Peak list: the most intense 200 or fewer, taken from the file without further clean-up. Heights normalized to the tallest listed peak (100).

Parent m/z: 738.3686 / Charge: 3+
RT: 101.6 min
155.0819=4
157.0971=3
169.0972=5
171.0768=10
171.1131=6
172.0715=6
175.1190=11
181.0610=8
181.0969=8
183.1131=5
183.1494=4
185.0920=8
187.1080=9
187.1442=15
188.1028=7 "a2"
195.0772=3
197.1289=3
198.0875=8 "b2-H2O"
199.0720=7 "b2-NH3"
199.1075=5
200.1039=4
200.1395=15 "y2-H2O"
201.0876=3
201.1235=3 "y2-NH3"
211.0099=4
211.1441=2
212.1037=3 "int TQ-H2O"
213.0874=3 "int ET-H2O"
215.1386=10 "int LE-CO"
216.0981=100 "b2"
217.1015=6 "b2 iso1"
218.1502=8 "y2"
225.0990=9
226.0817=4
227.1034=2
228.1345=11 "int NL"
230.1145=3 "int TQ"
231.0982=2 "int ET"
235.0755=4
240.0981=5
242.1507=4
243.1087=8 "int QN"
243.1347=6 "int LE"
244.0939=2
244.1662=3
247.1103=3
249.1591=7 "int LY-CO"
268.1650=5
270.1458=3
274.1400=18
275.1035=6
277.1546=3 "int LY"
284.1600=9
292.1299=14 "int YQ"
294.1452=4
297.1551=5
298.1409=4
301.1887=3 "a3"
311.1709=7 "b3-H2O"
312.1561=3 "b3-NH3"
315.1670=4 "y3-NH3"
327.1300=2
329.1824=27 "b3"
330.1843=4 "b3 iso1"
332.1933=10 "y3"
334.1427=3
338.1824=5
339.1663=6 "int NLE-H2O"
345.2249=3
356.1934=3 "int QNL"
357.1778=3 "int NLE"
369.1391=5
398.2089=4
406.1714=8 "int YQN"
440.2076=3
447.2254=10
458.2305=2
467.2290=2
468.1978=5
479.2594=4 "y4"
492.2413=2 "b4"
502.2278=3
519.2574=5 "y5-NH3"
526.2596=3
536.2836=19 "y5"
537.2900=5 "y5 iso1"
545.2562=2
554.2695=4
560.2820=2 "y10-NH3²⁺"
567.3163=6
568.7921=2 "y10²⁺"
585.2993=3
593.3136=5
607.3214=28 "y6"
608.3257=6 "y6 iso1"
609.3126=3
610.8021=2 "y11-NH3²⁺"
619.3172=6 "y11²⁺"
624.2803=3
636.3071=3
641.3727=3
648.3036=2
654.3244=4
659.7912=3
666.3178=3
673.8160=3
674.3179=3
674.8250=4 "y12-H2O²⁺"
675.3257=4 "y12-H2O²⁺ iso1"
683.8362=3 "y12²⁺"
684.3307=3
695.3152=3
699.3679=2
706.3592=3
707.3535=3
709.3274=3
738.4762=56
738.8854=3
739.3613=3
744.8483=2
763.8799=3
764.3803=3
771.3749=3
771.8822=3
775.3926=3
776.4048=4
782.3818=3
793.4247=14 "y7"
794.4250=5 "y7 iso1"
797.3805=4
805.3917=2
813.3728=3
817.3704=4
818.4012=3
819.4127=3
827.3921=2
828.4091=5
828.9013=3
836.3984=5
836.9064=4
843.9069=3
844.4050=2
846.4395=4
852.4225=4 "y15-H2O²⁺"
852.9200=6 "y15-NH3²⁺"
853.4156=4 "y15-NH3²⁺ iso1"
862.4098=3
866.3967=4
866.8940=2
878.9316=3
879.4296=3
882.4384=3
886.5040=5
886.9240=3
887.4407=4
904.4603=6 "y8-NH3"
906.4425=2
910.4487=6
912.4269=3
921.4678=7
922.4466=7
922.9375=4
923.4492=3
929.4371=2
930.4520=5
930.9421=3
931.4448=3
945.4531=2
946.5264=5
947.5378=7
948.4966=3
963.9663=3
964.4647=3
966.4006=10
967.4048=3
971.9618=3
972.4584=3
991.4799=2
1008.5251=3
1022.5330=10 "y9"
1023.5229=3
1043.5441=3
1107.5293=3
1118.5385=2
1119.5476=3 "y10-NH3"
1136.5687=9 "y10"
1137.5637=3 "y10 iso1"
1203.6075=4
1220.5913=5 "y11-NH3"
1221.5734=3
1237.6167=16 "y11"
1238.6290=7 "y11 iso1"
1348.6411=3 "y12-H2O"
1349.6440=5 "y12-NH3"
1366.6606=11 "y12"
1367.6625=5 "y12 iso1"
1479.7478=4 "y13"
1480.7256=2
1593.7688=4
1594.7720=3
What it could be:
1. TNLYQNLETNTQK(cm)AGFNAK	medium
Measured neutral mass: 2212.084 Da

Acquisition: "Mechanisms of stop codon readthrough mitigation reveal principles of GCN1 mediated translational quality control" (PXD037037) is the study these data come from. The study's record names Caenorhabditis elegans and Homo sapiens. Proteins were digested with trypsin. Acquisition: HCD on Q Exactive HF.